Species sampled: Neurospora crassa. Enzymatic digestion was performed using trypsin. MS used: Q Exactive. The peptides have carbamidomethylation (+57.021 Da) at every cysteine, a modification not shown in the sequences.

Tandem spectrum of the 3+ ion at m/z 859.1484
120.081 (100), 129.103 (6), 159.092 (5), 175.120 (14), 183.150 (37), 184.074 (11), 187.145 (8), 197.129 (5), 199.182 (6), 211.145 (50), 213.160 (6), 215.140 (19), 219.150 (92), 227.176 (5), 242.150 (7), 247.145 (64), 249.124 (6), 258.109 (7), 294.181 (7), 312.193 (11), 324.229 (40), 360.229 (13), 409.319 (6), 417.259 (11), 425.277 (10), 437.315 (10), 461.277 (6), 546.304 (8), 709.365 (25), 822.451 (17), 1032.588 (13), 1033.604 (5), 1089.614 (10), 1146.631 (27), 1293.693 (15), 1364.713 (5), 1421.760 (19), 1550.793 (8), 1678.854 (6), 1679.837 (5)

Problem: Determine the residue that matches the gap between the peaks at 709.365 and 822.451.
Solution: The difference is 113.086, which corresponds to leucine or isoleucine (L/I), residue mass 113.084.

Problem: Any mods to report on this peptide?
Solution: No modifications to list.

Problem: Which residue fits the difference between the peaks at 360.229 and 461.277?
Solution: Subtraction gives 101.048, which matches the residue mass of threonine (T) (101.048).

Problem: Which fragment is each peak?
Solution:
175.120 → y1 +R
417.259 → y3 +NK
546.304 → y4 +E
709.365 → y5 +Y
822.451 → y6 +I
1032.588 → y8 +PI
1089.614 → y9 +G
1146.631 → y10 +G
1293.693 → y11 +F
1421.760 → y13 +GA
1550.793 → y14 +E
1678.854 → y15 +Q
247.145 → b2 +FV
360.229 → b3 +L
461.277 → b4 +T
219.150 → a2
183.150 → internal-PI-CO
187.145 → internal-LT-CO
197.129 → internal-LT-H2O
199.182 → internal-II-CO
211.145 → internal-PI
213.160 → internal-VL
215.140 → internal-LT
227.176 → internal-II
242.150 → internal-IQ
258.109 → internal-QE
294.181 → internal-LTP-H2O
312.193 → internal-LTP
324.229 → internal-PII
425.277 → internal-LTPI
437.315 → internal-PIII
120.081 → imm F

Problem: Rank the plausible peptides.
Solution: FVLTPIIIQEGAFGGPIIYENKR [near certain, 99%]

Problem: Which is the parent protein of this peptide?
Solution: Ribosome biogenesis protein BRX1 (NCU01524, Q1K5J6), residues 249 to 271.